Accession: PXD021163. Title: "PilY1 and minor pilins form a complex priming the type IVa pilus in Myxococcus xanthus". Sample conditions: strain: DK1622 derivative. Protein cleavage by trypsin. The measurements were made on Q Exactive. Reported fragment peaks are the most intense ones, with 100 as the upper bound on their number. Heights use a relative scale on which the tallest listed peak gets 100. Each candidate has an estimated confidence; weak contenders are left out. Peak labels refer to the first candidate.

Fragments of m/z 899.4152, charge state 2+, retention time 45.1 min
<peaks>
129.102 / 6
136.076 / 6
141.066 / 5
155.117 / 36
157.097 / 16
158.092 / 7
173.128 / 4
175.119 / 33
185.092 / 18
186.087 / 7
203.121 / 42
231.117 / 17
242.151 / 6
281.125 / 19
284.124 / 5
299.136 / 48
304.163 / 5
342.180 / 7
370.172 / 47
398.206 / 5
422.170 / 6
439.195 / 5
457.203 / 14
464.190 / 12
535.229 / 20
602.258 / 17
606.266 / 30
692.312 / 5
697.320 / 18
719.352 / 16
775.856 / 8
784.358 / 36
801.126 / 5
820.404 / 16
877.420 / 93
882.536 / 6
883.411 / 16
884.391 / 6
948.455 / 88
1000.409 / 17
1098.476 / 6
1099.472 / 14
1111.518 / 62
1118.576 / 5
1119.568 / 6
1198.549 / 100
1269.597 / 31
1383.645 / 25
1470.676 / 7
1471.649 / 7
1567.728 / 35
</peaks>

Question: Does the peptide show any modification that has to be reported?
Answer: Yes, the peptide carries carbamidomethylation on C15.

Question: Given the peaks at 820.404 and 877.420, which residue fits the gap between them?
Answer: A gap of 57.016 fits glycine (G), residue mass 57.021.

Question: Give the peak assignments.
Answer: 175.12 [y1], 304.16 [y2], 464.19 [y3], 535.23 [y4], 606.27 [y5], 719.35 [y6], 820.40 [y7], 877.42 [y8], 948.46 [y9], 1111.52 [y10], 1198.55 [y11], 1269.60 [y12], 1383.65 [y13], 692.31 [y13 2+], 1470.68 [y14], 1567.73 [y15], 784.36 [y15 2+], 231.12 [b2], 158.09 [y1-NH3], 775.86 [y15-NH3 2+], 203.12 [a2], 157.10 [int(PS-CO)], 185.09 [int(PS)], 186.09 [int(NA)], 281.13 [int(PSN-H2O)], 299.14 [int(PSN)], 370.17 [int(PSNA)], 457.20 [int(PSNAS)], 136.08 [Y immonium]

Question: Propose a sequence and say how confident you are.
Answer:
- VMPSNASYAGTLAAC[+57.0215]ER (prob. 0.99)